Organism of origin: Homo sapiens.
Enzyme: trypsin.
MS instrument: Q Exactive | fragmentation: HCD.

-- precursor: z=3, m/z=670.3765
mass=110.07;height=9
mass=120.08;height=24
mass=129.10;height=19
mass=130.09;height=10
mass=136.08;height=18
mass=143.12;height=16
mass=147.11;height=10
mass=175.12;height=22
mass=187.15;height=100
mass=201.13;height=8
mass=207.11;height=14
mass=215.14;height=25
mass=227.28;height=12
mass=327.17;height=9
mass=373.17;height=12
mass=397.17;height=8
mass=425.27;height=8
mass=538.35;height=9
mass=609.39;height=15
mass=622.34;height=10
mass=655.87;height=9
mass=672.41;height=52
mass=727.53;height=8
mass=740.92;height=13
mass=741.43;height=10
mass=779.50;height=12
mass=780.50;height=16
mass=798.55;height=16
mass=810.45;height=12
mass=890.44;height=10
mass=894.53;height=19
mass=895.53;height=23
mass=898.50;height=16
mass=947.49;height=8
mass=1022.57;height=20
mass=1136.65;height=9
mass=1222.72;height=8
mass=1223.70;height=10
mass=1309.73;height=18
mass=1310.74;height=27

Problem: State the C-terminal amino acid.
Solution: It is arginine (R).

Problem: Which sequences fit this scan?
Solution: {"TLSDLGISSLQDGLALHIR": "99%"}

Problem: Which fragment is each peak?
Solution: immonium H 110.07, y1 175.12, a2 187.15, b2 215.14, y3 425.27, y4 538.35, y5 609.39, y7 779.50, y8 894.53, y9 1022.57, y11 1222.72, y12 1309.73

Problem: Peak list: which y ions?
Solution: y1, y3, y4, y5, y7, y8, y9, y11 and y12.

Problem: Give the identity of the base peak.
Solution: m/z 187.15 is identified as a2, representing the first 2 residues (TL), charge 1+, minus CO.

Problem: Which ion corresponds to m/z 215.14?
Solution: What appears at m/z 215.14 is b2, namely the first 2 residues (TL), charge 1+.

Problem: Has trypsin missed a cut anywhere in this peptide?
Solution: None present.